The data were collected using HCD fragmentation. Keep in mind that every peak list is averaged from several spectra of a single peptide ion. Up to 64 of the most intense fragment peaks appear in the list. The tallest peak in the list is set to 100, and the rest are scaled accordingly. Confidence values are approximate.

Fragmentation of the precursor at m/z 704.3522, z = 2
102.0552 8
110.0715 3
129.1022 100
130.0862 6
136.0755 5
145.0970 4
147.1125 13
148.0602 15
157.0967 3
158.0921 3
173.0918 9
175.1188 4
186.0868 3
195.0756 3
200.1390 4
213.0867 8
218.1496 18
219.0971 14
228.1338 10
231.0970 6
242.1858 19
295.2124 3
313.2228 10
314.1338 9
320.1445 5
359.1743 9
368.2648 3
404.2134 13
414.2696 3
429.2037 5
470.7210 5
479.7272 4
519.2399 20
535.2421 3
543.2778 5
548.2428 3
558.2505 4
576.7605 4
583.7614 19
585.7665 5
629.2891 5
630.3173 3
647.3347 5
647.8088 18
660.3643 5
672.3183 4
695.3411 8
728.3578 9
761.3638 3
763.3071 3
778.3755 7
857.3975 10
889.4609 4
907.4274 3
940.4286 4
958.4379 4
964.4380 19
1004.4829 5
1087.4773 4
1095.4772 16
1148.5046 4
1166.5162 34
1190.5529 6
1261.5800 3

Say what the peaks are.
102.0552 [immonium E], 129.1022 [y1-18], 130.0862 [y1-17], 147.1125 [y1], 200.1390 [y2-18], 218.1496 [y2], 242.1858 [b2], 295.2124 [b3-18], 313.2228 [b3], 404.2134 [y4], 519.2399 [y5], 548.2428 [y10^2], 583.7614 [y11^2], 647.3347 [y6], 647.8088 [y12^2], 695.3411 [prec-18^2], 761.3638 [b7], 778.3755 [y7], 889.4609 [b8], 964.4380 [y9], 1004.4829 [b9], 1095.4772 [y10], 1148.5046 [y11-18], 1166.5162 [y11], 1190.5529 [b11], 1261.5800 [b12]

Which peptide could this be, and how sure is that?
LKAMGEMKN(deam)GEAK
Confidence: 99%
Next best: n/a

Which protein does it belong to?
Pole-localizer protein TmaR (tmaR, P0A8M6), residues 97 to 109.

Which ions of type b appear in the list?
b2, b3, b7, b8, b9, b11 and b12.